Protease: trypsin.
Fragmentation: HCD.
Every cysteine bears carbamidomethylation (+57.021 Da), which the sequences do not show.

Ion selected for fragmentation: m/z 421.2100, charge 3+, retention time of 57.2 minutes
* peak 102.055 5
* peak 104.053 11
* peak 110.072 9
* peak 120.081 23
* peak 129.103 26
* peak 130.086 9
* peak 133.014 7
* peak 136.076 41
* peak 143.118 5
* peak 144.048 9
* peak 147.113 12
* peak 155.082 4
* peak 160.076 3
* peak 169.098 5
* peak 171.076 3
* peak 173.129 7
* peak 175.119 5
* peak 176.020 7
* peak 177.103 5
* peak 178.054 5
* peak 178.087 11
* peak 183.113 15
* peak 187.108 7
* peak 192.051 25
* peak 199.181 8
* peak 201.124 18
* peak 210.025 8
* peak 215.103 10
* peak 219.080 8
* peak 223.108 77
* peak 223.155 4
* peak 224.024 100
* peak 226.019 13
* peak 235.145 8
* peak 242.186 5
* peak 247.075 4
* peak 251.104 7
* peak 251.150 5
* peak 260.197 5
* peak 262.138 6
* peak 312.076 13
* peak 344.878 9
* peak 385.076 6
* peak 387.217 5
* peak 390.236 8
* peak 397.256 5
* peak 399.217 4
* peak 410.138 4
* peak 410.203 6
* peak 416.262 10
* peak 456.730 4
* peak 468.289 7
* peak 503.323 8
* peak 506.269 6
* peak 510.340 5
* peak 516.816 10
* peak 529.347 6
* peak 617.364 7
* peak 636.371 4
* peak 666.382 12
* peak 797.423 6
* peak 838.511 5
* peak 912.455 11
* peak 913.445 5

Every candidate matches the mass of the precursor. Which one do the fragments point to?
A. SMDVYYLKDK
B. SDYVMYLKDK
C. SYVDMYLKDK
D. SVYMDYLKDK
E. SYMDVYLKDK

C, i.e. SYVDMYLKDK. For the b and y ions, the match counts are 6 for A, 7 for B, 11 for C, 8 for D and 7 for E.

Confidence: confident, 99%
Annotation:
- 104.053: immonium M
- 129.103: y1-H2O
- 130.086: y1-NH3
- 136.076: immonium Y
- 147.113: y1
- 187.108: y3-NH3++
- 223.108: a2
- 251.104: b2
- 262.138: y2
- 390.236: y3
- 399.217: y6++
- 410.138: int. DMY
- 456.730: y7++
- 503.323: y4
- 506.269: y8++
- 666.382: y5
- 797.423: y6
- 912.455: y7